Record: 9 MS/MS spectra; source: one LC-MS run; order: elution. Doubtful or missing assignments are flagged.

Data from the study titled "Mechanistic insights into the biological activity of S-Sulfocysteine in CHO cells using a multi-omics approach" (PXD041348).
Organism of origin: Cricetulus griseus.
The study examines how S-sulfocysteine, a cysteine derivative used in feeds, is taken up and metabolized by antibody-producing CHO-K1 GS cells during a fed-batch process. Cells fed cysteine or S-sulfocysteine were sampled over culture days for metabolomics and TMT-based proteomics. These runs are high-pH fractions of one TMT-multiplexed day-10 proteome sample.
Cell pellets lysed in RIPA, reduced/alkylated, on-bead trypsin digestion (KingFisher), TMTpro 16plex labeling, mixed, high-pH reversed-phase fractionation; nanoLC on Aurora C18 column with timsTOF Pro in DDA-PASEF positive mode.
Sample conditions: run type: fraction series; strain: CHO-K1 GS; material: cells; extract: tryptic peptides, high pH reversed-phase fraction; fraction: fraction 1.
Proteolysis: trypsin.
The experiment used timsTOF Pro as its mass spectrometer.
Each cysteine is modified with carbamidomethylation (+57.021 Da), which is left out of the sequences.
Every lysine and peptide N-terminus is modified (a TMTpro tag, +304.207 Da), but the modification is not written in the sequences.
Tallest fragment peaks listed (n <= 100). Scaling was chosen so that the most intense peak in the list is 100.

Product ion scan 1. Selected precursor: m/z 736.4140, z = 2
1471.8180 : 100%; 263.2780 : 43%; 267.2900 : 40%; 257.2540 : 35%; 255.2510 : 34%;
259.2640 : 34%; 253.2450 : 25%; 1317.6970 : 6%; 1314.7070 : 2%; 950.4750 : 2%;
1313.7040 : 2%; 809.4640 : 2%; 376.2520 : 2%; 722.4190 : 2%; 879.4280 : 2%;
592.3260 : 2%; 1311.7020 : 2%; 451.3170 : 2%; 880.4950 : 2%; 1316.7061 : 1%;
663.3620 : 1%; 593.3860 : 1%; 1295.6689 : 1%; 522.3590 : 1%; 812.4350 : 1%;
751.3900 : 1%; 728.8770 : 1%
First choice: AESASEAAK
Certainty: good, 90%
Also possible: none found
Modifications: only the fixed ones; Intensity explained: 34%; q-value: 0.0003; Cleavage: one end was not made by the enzyme
What each peak is:
1471.8180: precursor
950.4750: b7
809.4640: y5
376.2520: b1
879.4280: b6
592.3260: b3
451.3170: y1
880.4950: y6
663.3620: b4
593.3860: y3
522.3590: y2

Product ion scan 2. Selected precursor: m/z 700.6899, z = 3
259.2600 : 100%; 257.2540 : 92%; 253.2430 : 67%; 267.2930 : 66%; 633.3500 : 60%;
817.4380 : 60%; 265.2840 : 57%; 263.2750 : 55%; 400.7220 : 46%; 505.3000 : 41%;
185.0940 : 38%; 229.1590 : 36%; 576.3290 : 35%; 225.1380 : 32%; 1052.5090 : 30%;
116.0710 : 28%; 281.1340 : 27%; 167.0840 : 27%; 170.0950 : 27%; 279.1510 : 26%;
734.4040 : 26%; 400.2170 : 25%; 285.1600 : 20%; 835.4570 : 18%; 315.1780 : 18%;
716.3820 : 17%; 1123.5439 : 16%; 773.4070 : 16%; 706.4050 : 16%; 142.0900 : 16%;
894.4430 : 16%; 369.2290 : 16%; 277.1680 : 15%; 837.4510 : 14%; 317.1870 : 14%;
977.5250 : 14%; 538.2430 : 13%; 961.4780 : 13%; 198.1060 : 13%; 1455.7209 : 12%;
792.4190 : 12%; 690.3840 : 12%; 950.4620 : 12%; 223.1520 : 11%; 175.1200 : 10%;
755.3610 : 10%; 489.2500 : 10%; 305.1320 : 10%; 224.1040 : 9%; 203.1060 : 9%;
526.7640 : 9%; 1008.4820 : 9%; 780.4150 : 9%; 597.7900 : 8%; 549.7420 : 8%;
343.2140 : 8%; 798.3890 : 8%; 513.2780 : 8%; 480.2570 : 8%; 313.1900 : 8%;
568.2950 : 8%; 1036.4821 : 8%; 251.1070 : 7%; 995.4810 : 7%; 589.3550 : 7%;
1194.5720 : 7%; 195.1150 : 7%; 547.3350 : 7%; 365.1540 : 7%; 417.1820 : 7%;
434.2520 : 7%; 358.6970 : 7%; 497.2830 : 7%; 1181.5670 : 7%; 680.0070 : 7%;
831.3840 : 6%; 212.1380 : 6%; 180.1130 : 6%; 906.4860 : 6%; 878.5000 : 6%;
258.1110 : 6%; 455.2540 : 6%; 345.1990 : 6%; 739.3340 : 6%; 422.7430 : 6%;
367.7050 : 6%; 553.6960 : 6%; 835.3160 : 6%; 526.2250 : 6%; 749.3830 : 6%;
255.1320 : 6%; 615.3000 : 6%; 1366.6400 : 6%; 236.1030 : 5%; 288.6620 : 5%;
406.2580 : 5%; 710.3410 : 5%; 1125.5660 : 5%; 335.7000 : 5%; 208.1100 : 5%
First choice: EAAGTTAAAGTGGAT(-18.01)EQPPR
Certainty: tentative, 55%
Also possible: EAAGTTAAAGTGGATE(-18.01)QPPR (speculative, 20%); EAAGTTAAAGT(-18.01)GGATEQPPR (speculative, 5%); something unlisted (speculative, 20%)
Protein: Squamous cell carcinoma antigen recognized by T cells 1 (Sart1, A0A8C2MUT3); Residues: 12-31; Species: Cricetulus griseus
What each peak is for the leading candidate:
633.3500: b4
817.4380: b6-H2O
505.3000: b2
576.3290: b3
1052.5090: y11
734.4040: b5
835.4570: b6
716.3820: b5-H2O
1123.5439: y12
706.4050: a5
894.4430: y9
369.2290: y3
977.5250: b8
175.1200: y1
489.2500: y10-H2O 2+
526.7640: y11 2+
780.4150: y7
597.7900: y13 2+
798.3890: y18 2+
480.2570: y4-NH3
995.4810: y10
1194.5720: y13
434.2520: b1
497.2830: y4
906.4860: b7
406.2580: a1

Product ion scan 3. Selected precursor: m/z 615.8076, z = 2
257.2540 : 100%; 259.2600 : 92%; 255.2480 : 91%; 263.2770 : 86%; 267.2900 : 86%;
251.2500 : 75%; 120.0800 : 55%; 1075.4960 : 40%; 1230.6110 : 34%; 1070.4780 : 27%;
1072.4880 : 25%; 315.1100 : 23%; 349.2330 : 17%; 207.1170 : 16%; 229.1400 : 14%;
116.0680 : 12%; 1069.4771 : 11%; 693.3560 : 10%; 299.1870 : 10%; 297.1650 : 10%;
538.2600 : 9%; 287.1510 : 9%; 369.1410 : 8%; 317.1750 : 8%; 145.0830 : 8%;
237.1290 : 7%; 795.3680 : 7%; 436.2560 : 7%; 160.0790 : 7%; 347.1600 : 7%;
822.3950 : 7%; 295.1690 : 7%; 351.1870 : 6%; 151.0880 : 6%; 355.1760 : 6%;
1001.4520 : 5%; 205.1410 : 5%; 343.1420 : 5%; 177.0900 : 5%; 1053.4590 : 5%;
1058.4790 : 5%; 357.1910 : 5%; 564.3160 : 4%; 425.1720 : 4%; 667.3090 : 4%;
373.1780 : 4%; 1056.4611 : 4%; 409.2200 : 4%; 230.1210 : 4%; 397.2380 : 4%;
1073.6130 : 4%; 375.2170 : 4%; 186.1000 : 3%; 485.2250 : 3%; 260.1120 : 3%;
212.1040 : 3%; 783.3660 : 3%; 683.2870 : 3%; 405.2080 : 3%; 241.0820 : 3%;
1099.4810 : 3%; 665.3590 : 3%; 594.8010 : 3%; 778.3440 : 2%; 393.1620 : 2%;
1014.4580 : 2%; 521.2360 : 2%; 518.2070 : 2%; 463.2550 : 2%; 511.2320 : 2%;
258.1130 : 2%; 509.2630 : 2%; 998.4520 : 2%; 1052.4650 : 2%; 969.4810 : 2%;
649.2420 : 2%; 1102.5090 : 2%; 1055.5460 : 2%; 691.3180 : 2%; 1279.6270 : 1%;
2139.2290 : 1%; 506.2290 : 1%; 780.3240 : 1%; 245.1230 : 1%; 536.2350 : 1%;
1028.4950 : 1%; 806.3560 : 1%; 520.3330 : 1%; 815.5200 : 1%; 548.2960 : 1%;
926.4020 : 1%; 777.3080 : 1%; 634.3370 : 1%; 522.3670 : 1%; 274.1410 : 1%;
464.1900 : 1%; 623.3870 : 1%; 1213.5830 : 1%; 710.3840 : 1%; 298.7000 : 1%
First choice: MQEEFSR
Certainty: tentative, 55%
Also possible: something unlisted (tentative, 45%)
What each peak is:
120.0800: imm F
1230.6110: precursor
693.3560: b3
538.2600: y4
795.3680: y6
436.2560: b1
822.3950: b4
564.3160: b2
667.3090: y5
409.2200: y3
665.3590: a3
778.3440: y6-NH3
521.2360: y4-NH3
969.4810: b5
245.1230: y2-NH3

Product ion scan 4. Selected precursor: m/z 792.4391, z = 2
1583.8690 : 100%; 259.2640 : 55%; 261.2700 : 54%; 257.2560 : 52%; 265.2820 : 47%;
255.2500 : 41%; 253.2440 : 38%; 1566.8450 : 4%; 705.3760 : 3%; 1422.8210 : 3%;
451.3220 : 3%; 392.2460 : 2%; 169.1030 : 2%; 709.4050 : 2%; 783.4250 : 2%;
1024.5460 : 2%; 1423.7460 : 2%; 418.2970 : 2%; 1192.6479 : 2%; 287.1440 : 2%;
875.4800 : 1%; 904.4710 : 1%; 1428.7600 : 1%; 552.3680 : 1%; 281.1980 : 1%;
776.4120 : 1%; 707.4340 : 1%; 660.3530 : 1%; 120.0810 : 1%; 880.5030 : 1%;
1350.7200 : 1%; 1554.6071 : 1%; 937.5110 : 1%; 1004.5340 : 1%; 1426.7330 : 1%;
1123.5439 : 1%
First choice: SPASEVEEK
Certainty: good, 90%
Also possible: none found
Modifications: only the fixed ones; Intensity explained: 27%; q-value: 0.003; Cleavage: one end was not made by the enzyme
What each peak is:
1583.8690: precursor
451.3220: y1
392.2460: b1
709.4050: y3
783.4250: precursor-H2O 2+
1024.5460: y6
1192.6479: y8
875.4800: b6
776.4120: b5
937.5110: y5
1004.5340: b7

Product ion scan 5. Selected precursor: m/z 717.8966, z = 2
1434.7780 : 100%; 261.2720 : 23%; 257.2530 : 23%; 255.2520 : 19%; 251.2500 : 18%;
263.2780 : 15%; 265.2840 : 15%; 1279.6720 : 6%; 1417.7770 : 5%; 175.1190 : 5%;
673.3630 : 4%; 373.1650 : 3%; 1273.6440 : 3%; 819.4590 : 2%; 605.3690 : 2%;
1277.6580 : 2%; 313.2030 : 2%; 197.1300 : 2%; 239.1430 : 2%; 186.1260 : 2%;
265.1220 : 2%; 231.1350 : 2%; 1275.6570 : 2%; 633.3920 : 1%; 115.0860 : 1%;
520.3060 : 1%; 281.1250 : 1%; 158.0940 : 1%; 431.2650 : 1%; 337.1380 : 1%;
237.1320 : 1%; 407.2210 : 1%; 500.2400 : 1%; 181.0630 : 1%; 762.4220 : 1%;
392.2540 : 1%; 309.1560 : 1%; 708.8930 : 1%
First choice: SQLEGVNVER
Certainty: good, 85%
Also possible: something unlisted (speculative, 15%)
Modifications: only the fixed ones; Intensity explained: 7%; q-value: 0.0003; Cleavage: one end was not made by the enzyme
What each peak is:
175.1190: y1
673.3630: y6
819.4590: b5
633.3920: b3
520.3060: b2
158.0940: y1-NH3
500.2400: y4-NH3
762.4220: b4
392.2540: b1
708.8930: precursor-H2O 2+

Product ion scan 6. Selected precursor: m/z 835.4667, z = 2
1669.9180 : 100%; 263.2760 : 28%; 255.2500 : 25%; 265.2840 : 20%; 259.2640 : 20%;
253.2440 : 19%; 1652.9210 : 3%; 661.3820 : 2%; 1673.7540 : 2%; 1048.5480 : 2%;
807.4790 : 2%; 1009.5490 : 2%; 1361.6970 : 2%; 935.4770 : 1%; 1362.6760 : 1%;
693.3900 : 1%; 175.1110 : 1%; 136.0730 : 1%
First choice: QEVSDNELK
Certainty: tentative, 55%
Also possible: something unlisted (tentative, 45%)
What each peak is:
1669.9180: precursor
661.3820: b3
807.4790: y4
1009.5490: y6

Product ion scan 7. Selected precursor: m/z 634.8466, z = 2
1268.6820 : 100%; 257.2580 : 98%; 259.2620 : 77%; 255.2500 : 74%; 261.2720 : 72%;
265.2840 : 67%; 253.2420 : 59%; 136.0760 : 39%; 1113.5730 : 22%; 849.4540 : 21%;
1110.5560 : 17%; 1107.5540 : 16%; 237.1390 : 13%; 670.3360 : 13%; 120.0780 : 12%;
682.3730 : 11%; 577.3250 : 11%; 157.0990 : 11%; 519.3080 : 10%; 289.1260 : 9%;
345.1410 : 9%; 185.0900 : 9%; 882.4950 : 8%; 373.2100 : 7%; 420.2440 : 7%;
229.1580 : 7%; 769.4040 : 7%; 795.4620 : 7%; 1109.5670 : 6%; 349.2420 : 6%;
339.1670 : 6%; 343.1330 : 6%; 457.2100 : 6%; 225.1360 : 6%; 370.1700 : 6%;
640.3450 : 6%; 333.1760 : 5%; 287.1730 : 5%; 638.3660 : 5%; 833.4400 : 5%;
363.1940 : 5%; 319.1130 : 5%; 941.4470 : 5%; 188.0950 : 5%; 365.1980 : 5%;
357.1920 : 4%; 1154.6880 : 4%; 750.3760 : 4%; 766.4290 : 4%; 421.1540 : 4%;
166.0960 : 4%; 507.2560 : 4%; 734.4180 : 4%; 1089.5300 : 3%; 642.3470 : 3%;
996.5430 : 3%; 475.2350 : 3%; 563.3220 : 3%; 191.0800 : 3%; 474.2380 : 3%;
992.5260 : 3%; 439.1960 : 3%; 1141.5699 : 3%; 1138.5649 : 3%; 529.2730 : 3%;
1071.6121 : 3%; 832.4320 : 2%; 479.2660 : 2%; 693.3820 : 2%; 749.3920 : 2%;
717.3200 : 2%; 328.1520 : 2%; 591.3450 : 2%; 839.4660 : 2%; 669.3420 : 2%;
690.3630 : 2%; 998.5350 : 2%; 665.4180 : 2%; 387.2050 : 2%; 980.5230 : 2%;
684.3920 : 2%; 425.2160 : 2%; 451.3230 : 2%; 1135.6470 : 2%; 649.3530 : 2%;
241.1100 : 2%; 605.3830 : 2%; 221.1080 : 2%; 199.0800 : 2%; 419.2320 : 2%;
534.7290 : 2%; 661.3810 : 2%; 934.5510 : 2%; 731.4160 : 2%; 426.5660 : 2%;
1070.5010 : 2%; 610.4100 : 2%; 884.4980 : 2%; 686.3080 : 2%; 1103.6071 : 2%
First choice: DVYLSPRD
Certainty: fair, 65%
Also possible: something unlisted (speculative, 35%)
What each peak is:
1268.6820: precursor
136.0760: imm Y
849.4540: y7
682.3730: b3
519.3080: b2
882.4950: b5
420.2440: b1
795.4620: b4
457.2100: y4-NH3
370.1700: y3-NH3
750.3760: y6
474.2380: y4
832.4320: y7-NH3
387.2050: y3
1135.6470: b7

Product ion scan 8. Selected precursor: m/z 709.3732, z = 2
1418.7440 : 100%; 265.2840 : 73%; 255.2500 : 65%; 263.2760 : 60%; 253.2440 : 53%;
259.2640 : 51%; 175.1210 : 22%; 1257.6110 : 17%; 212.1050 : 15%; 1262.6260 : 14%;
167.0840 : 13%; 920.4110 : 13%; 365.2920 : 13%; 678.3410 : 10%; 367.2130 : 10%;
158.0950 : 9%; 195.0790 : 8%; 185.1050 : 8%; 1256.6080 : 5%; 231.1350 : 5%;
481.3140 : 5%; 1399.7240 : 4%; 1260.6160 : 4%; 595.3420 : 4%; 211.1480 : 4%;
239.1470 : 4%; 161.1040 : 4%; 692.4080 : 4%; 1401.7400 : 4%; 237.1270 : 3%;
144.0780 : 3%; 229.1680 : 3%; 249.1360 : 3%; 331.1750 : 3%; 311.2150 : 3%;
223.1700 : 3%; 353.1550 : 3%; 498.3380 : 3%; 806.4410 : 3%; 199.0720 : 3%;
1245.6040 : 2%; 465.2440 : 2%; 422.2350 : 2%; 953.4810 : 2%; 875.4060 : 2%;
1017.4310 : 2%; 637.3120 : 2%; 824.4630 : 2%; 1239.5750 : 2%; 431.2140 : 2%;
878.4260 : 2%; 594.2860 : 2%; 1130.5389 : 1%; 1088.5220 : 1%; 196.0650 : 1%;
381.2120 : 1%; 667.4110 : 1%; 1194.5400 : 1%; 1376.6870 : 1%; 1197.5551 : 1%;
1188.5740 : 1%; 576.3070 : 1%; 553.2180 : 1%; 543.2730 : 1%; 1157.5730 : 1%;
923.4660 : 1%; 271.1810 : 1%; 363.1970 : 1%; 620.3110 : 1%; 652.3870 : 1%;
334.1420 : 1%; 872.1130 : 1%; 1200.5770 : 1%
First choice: CEDPNPLIR
Certainty: fair, 65%
Also possible: something unlisted (speculative, 35%)
What each peak is:
175.1210: y1
920.4110: b5
158.0950: y1-NH3
481.3140: y4-NH3
692.4080: y6-NH3
498.3380: y4
806.4410: y7-H2O
465.2440: b1
824.4630: y7
594.2860: b2
1130.5389: b7
271.1810: y2-NH3

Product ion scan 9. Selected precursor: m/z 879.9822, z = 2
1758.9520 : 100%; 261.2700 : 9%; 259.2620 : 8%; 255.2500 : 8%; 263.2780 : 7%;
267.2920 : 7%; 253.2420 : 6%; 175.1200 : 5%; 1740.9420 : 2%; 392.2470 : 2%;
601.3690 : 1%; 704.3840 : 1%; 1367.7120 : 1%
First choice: SPSGAPLEDVVIDR
Certainty: good, 90%
Also possible: none found
Modifications: only the fixed ones; Intensity explained: 70%; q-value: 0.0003; Cleavage: one end was not made by the enzyme
What each peak is:
1758.9520: precursor
175.1200: y1
392.2470: b1
601.3690: y5
704.3840: b5
1367.7120: y13